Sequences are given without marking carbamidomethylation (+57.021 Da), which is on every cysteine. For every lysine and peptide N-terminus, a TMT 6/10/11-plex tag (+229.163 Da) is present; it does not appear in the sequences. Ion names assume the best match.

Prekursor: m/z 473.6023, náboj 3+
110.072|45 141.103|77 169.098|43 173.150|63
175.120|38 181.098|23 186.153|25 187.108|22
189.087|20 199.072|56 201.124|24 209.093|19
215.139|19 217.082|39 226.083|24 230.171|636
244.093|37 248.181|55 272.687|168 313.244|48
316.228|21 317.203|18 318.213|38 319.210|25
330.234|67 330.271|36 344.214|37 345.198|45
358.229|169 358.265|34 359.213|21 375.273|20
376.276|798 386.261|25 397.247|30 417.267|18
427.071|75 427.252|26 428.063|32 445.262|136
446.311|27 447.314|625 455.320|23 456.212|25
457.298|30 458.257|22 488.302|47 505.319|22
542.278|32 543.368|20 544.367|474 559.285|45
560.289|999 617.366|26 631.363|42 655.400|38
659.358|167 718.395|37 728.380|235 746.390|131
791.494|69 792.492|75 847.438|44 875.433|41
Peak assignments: y1 = 376.276, y2 = 447.314, y3 = 544.367, y3²⁺ = 272.687, b1 = 358.229, b2 = 445.262, b3 = 560.289, b4 = 659.358, b5 = 746.390, b6 = 875.433, y1-H2O = 358.265, y4-H2O = 655.400, b2-H2O = 427.252, b3-H2O = 542.278, b5-H2O = 728.380, a1 = 330.234, a2 = 417.267, a4 = 631.363, a5 = 718.395, a6 = 847.438, int(PA-CO) = 141.103, int(PA) = 169.098, int(VS) = 187.108, int(SE-CO) = 189.087, int(SE-H2O) = 199.072, int(SE) = 217.082, tag ion = 230.171
Best match: QSN[+0.9840]VSEPAK [99%]
Chemical formula: C55[13C]8H105N13[15N]2O21
Theoretical neutral mass: 1417.7819 Da
Cleavages seen: 8 of 8
Protein match: Apolipoprotein D (Apod, P51910)
Precursor neutral mass: 1417.785 Da
Stretches of unproven order: none

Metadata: In terms of species, the sample is from Mus musculus. Conditions of this sample: strain: C57BL/6J; material: pancreatic islets.